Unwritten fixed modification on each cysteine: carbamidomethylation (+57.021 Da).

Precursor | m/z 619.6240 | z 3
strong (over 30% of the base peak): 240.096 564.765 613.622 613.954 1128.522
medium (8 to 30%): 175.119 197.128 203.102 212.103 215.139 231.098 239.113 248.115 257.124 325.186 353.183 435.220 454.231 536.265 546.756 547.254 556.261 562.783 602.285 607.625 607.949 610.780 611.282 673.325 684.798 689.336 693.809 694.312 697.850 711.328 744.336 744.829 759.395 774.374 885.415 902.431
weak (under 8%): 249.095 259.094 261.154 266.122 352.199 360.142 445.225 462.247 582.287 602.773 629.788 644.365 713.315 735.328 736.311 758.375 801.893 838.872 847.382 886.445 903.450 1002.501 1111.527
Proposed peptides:
1) QQITEEPEQTHTSSNK (confidence 0.99)
PTMs: none
Formula: C75H121N23O32
Precursor mass error: -2.5 ppm
Cleavages seen: 10 of 15
What each peak is:
261.154: y2 +NK
435.220: y4 +SS
536.265: y5 +T
673.325: y6 +H
774.374: y7 +T
902.431: y8 +Q
1128.522: y10 +PE
564.765: y10²⁺
693.809: y12²⁺ +EE
744.336: y13²⁺ +T
257.124: b2 +QQ
885.415: y8-NH3
684.798: y12-H2O²⁺
735.328: y13-H2O²⁺
239.113: b2-H2O
240.096: b2-NH3
352.199: b3-H2O
353.183: b3-NH3
454.231: b4-NH3
582.287: b5-H2O
711.328: b6-H2O
613.622: prec-H2O³⁺
613.954: prec-NH3³⁺
197.128: int. IT-H2O
203.102: int. TE-CO
215.139: int. IT
231.098: int. TE
259.094: int. EE
360.142: int. TEE
694.312: int. PEQTHT

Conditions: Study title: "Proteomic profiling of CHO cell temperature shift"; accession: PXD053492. The sample is from Cricetulus griseus. Experimental condition: strain: CHO-K1 (monoclonal antibody producing); material: cells; medium: SFM-II; treatment: 37 °C (no shift). Peptides were generated by digestion with trypsin. Run on Orbitrap Eclipse, fragmented with HCD.